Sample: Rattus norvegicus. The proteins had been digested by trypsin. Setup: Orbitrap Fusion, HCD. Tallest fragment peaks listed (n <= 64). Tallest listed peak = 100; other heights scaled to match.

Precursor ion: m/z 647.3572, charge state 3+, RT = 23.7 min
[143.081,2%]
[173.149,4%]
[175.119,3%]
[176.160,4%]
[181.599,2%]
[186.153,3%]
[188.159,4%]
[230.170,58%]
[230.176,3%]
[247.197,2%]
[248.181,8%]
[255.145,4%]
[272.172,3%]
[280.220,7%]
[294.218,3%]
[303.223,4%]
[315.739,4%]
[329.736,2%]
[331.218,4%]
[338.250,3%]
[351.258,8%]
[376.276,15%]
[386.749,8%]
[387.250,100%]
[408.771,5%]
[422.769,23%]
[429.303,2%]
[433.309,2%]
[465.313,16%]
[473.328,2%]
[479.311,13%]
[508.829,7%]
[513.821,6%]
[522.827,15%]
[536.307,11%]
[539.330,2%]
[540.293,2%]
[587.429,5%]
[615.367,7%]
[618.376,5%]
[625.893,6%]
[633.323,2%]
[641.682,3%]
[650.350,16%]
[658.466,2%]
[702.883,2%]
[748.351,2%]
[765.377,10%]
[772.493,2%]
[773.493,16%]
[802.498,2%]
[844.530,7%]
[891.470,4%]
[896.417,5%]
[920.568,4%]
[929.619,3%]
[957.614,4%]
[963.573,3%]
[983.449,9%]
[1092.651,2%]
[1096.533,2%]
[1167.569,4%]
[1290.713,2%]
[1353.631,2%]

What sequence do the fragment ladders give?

The precursor sits at m/z 647.3572 with charge 3+, so the neutral mass is 1939.050 Da.

From a start of water plus a proton (19.018), the y ions read from the C-terminal end:
y1 376.276: +357.258 = K(+229.16)
y2 536.307: +160.031 = C(+57.02)
y3 650.350: +114.043 = N
y4 765.377: +115.027 = D
y5 896.417: +131.040 = M
y6 983.449: +87.032 = S
y7 1096.533: +113.084 = L/I
y8 1167.569: +71.036 = A
y ion 1353.631: +186.062 = possibly W, or A + D, or E + G (order not shown)
Difference between MH+ and the last y ion: 586.43 = K(+229.16) with the terminal +229.16

Starting from a proton (1.007), the b series reads from the N-terminus:
b1 587.429: +586.422 = K(+229.16) with the terminal +229.16
b2 658.466: +71.037 = A
b3 773.493: +115.027 = D
b4 844.530: +71.037 = A
b5 957.614: +113.084 = L/I
b ion 1290.713: +333.099 = possibly M(+15.99) + W (order not shown)
The whole peptide (MH+ - H2O) lies 631.33 above the last b ion, matching a stretch of undetermined residues

Peptide match [TMT6plex]-K[TMT6plex]ADALSMDNC[Carbamidomethyl]K[TMT6plex]; calc. mass 1939.048 Da. These steps cannot tell L from I.

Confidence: 0.99
Ion assignments: y1 = 376.276, y2 = 536.307, y3 = 650.350, y4 = 765.377, y5 = 896.417, y6 = 983.449, y7 = 1096.533, y8 = 1167.569, y10 = 1353.631, b1 = 587.429, b1^2 = 294.218, b2 = 658.466, b2^2 = 329.736, b3 = 773.493, b3^2 = 387.250, b4 = 844.530, b4^2 = 422.769, b5 = 957.614, b5^2 = 479.311, b6^2 = 522.827, b8 = 1290.713, b9^2 = 702.883, y3-NH3 = 633.323, y4-NH3 = 748.351, b6-H2O^2 = 513.821, a5 = 929.619, p-NH3^3 = 641.682, intact tag = 230.170